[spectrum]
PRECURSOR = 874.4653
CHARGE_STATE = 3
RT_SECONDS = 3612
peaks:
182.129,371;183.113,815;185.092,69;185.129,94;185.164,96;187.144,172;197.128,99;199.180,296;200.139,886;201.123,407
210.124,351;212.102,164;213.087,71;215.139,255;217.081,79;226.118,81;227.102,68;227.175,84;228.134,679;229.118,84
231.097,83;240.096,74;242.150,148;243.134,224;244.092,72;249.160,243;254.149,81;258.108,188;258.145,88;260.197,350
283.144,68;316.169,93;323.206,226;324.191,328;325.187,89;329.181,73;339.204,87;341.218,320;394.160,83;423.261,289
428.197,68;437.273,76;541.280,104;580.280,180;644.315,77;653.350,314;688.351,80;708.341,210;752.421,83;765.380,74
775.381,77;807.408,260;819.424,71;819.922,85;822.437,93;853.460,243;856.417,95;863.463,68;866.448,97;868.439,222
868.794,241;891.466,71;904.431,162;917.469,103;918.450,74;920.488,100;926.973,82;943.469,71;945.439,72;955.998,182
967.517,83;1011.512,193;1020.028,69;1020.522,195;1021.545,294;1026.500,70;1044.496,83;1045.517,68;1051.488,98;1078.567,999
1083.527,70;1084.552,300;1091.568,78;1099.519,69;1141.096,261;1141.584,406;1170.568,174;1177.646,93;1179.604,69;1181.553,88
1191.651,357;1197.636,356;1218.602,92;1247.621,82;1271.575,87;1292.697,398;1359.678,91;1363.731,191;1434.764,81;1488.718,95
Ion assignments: [(260.20, "y2 +IK"), (423.26, "y3 +Y"), (653.35, "y5 +TE"), (752.42, "y6 +V"), (853.46, "y7 +T"), (1177.65, "y10 +PNI"), (891.47, "y14++"), (956.00, "y15++ +E"), (1020.03, "y16++ +Q"), (1084.55, "y17++ +E"), (1141.10, "y18++ +L"), (1197.64, "y19++ +L"), (228.13, "b2 +QV"), (341.22, "b3 +L"), (1011.51, "y16-NH3++"), (210.12, "b2-H2O"), (323.21, "b3-H2O"), (324.19, "b3-NH3"), (437.27, "b4-NH3"), (822.44, "b7-H2O"), (819.42, "b13-H2O++"), (926.97, "b15-NH3++"), (1091.57, "b18-NH3++"), (200.14, "a2"), (868.79, "precursor-NH3+++"), (325.19, "int. PNI"), (329.18, "int. NIT"), (394.16, "int. TEY"), (819.92, "b13-H2O++ iso1")]
Peptide candidates:
#1 QVLLEQEYIRD[+57.0215]PNITVTEYIK (confidence 0.70)
#2 something unlisted (confidence 0.30)
Measured neutral mass: 2620.374 Da

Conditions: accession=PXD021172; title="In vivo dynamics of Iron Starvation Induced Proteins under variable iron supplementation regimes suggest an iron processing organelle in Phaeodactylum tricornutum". The sample was taken from Phaeodactylum tricornutum. The enzyme used for digestion was trypsin. The instrument was Q Exactive Plus.